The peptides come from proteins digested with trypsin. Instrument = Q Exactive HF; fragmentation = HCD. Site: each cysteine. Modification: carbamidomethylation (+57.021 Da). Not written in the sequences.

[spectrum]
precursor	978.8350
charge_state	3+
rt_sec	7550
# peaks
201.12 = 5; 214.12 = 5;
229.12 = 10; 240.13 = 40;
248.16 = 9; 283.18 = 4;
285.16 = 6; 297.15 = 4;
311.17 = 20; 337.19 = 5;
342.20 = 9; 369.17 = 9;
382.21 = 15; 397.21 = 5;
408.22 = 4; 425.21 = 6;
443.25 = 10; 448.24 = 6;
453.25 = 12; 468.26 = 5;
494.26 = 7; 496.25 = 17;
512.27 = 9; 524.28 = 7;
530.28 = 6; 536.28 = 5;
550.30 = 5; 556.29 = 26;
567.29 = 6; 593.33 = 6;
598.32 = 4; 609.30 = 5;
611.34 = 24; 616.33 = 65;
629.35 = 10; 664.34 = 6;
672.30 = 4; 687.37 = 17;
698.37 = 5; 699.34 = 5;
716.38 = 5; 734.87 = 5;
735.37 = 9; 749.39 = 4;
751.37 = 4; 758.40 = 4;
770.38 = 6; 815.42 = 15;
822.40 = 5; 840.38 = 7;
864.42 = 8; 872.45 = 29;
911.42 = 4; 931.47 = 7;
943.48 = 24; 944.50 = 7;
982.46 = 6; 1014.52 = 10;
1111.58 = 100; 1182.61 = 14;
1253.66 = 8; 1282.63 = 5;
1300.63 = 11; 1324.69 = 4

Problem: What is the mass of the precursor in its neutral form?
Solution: 2933.483 Da; that is (m/z − 1.00728) times 3.

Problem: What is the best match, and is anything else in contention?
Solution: N(+0.98)LITSVSSGAGSGPAPAAAAAAPAAGGAAPAAETK
Match confidence: near certain
Could also be: nothing close

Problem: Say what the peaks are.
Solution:
- 201.12: a2
- 214.12: int. AAA
- 229.12: b2
- 240.13: int. APA
- 248.16: y2
- 285.16: int. AAAA
- 297.15: int. PAAG
- 311.17: int. APAA
- 337.19: int. PAPA
- 342.20: b3
- 369.17: int. PAAE
- 382.21: int. PAAAA
- 408.22: int. PAPAA
- 425.21: int. PAAGGA
- 443.25: b4
- 448.24: y4
- 453.25: int. PAAAAA
- 512.27: b5-H2O
- 530.28: b5
- 556.29: y13(2+)
- 598.32: y6-H2O
- 611.34: b6-H2O
- 616.33: y6
- 629.35: b6
- 687.37: y7
- 698.37: y17(2+)
- 716.38: b7
- 758.40: y8
- 815.42: y9
- 872.45: y10
- 931.47: b10
- 943.48: y11
- 1014.52: y12
- 1111.58: y13
- 1182.61: y14
- 1253.66: y15
- 1282.63: b15-H2O
- 1300.63: b15
- 1324.69: y16

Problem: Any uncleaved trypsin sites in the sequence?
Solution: None.

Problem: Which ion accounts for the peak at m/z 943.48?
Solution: What appears at m/z 943.48 is y11, namely the last 11 residues (AGGAAPAAETK), charge 1+.

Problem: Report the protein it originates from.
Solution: Large ribosomal subunit protein P1 (rplp-1, P91913, Caenorhabditis elegans), residues 58 to 92.